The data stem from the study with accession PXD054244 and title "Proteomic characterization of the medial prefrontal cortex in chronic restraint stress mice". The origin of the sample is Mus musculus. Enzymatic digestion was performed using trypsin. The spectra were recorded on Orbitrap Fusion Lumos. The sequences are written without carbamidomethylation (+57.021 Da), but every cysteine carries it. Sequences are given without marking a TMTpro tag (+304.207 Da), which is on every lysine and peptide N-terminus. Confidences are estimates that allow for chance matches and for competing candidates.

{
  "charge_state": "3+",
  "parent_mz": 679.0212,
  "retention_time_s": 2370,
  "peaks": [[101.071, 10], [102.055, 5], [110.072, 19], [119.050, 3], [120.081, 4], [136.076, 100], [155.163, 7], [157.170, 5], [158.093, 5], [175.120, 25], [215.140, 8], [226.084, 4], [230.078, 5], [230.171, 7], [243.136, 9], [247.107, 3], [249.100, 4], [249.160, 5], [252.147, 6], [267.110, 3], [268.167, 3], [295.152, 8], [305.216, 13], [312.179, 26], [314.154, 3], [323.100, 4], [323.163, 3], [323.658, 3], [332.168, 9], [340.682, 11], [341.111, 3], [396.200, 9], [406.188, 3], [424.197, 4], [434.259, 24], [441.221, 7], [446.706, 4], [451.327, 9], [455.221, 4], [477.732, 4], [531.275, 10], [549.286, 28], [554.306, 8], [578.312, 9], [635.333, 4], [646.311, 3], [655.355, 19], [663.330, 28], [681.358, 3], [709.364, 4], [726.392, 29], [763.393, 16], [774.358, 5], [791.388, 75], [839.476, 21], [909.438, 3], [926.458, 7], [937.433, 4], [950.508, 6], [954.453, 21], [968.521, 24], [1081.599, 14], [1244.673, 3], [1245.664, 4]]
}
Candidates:
1. EDNQYLELATLEHR: secure, 99%
Modified residues: only the fixed ones; Chemical formula: C82[13C]7H140N22[15N]2O30; Monoisotopic mass: 2034.0343 Da; Intensity explained: 81%; Bond coverage: 13 of 13; Protein: Mitochondrial potassium channel (Ccdc51, Q3URS9); Species: Mus musculus
Fragment annotation:
y1	175.120
y2	312.179
y3	441.221
y4	554.306
y5	655.355
y6	726.392
y7	839.476
y8	968.521
y9	1081.599
y10	1244.673
b1	434.259
b2	549.286
b3	663.330
b4	791.388
b5	954.453
y1-NH3	158.093
y2-NH3	295.152
y3-NH3	424.197
y6-NH3	709.364
y8-H2O	950.508
b2-H2O	531.275
b4-NH3	774.358
b5-NH3	937.433
a3	635.333
a4	763.393
a5	926.458
TL internal	215.140
DN internal	230.078
LE internal	243.136
EH-H2O internal	249.100
EH internal	267.110
immonium Q	101.071
immonium E	102.055
immonium H	110.072
immonium Y	136.076
whole tag	305.216